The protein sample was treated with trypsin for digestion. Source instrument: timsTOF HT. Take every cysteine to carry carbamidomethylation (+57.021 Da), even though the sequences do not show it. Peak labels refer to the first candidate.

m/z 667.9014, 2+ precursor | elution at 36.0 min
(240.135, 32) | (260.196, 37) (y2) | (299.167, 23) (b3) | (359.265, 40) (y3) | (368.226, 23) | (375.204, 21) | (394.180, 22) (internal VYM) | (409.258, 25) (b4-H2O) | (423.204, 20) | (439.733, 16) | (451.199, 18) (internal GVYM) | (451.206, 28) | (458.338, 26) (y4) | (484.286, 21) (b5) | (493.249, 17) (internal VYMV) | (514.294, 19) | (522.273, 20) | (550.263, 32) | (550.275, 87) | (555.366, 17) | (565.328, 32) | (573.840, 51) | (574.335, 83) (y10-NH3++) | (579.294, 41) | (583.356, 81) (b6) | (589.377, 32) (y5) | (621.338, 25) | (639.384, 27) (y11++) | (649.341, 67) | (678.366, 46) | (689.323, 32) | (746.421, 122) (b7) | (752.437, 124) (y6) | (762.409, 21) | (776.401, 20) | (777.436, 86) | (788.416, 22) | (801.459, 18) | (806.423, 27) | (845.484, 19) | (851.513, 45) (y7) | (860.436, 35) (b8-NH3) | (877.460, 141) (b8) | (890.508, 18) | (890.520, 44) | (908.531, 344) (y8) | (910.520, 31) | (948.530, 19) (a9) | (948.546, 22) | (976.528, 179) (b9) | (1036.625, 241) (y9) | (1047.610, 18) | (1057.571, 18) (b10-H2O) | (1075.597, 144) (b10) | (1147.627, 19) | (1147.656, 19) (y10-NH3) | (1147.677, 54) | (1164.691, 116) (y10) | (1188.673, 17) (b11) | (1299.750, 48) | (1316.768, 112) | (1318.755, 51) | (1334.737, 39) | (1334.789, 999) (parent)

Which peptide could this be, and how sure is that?
GLQKGVYMVVIK - firm

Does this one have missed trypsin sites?
1 missed: after K4.

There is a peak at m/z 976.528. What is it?
m/z 976.528 is assigned as b9, that is, the first 9 residues (GLQKGVYMV), charge 1+.

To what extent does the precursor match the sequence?
Compared with the calculated m/z (667.8969), the error amounts to +6.8 ppm.

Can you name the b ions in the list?
b3, b5, b6, b7, b8, b9, b10 and b11.